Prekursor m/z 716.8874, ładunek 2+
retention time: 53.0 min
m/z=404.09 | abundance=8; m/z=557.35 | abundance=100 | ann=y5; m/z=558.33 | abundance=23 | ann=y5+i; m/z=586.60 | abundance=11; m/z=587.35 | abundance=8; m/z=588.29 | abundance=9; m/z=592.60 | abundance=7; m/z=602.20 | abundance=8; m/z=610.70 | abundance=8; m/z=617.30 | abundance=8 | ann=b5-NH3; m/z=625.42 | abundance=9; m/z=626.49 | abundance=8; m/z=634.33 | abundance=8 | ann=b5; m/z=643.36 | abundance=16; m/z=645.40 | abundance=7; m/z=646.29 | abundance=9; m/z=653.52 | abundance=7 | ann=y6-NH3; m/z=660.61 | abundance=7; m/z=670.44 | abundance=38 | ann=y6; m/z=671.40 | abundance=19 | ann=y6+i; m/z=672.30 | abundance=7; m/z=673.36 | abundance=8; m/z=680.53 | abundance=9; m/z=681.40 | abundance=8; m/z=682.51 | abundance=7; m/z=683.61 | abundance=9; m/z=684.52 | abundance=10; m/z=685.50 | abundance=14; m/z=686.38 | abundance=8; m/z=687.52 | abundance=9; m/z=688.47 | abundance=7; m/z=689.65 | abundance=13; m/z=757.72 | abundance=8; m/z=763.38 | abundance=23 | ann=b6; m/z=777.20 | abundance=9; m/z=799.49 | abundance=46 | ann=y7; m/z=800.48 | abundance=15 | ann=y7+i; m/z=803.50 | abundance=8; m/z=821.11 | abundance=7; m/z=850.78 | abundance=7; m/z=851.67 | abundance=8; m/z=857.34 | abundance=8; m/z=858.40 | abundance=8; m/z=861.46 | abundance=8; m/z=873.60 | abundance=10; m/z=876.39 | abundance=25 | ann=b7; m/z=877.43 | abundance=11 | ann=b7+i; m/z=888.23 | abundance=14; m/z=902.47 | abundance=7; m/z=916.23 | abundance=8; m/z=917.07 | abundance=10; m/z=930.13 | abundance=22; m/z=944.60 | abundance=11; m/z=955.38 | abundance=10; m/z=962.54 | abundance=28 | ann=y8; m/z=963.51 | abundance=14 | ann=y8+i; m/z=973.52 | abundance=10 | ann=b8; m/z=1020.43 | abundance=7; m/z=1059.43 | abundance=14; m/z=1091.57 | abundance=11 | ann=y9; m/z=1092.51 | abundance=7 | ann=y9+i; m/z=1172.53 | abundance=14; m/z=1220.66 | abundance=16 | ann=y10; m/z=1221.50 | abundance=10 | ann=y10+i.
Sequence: IVEEYELPVSVR
P(correct): 0.99
Formula: C65H105N15O21; Calculated mass: 1431.7609 Da; Intensity explained: 50%; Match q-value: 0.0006; Protein: Vacuolar import/degradation Vid27 C-terminal domain-containing protein (TCDM_01781, V5BNW8); Protein positions: 270-281; Precursor neutral mass: 1431.760 Da

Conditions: The origin of the sample is Trypanosoma cruzi Dm28c. Experimental condition: strain: Dm28c; genotype: wild type. For digestion, trypsin was used. Instrument | LTQ Orbitrap XL ETD. Fragment m/z values are accurate only to about 0.5.